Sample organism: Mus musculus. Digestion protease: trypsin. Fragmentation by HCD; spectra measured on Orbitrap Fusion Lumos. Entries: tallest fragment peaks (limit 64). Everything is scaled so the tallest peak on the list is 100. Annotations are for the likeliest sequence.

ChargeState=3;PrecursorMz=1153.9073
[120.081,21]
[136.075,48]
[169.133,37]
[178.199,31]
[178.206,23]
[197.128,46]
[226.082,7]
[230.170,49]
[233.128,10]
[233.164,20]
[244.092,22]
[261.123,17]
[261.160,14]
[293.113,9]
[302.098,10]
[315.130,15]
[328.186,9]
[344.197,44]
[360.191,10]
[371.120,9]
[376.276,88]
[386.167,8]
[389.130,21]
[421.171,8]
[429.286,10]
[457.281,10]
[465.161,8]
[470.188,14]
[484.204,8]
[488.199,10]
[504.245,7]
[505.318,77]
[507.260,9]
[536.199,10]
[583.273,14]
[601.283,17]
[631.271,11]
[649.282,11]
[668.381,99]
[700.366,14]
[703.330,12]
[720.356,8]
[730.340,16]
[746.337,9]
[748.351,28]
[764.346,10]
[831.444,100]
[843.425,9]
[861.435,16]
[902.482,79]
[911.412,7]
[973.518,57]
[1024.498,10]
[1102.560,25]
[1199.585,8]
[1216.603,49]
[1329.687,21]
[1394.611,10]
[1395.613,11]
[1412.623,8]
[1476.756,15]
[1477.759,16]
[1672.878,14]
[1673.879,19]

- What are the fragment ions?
  immonium F = 120.08; immonium Y = 136.08; PV-CO internal = 169.13; PV internal = 197.13; NE-H2O internal = 226.08; whole tag = 230.17; YP-CO internal = 233.13; a2+ = 233.16; NE internal = 244.09; YP internal = 261.12; b2+ = 261.16; YE internal = 293.11; GED internal = 302.10; NEA internal = 315.13; DVL internal = 328.19; PVF internal = 344.20; VYP internal = 360.19; y1+ = 376.28; NEAA internal = 386.17; SGED internal = 389.13; FSGE internal = 421.17; PVFI internal = 457.28; YEGD internal = 465.16; FINE internal = 504.25; y2+ = 505.32; YPVF internal = 507.26; b6-H2O+ = 631.27; b6+ = 649.28; y3+ = 668.38; PVFINE internal = 700.37; a7+ = 720.36; b7-H2O+ = 730.34; b7+ = 748.35; y4+ = 831.44; b8-H2O+ = 843.43; b8+ = 861.44; y5+ = 902.48; y6+ = 973.52; b9+ = 1024.50; y7+ = 1102.56; y8-NH3+ = 1199.59; y8+ = 1216.60; y9+ = 1329.69; b13-H2O+ = 1394.61; b13-H2O+ isotope = 1395.61; b13+ = 1412.62; y10+ = 1476.76; y10+ isotope = 1477.76; y12+ = 1672.88; y12+ isotope = 1673.88

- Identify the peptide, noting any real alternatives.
  1. LFSGEDVLYEGDSIVYPVFINEAAYYEK(tmt) (prob. 99%)

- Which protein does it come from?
  N-acyl-aromatic-L-amino acid amidohydrolase (carboxylate-forming) (Acy3, Q91XE4), residues 263 to 290.

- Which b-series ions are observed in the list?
  b2, b6, b7, b8, b9 and b13.

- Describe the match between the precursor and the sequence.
  Theoretical m/z = 1153.9077, thus error = -0.3 ppm.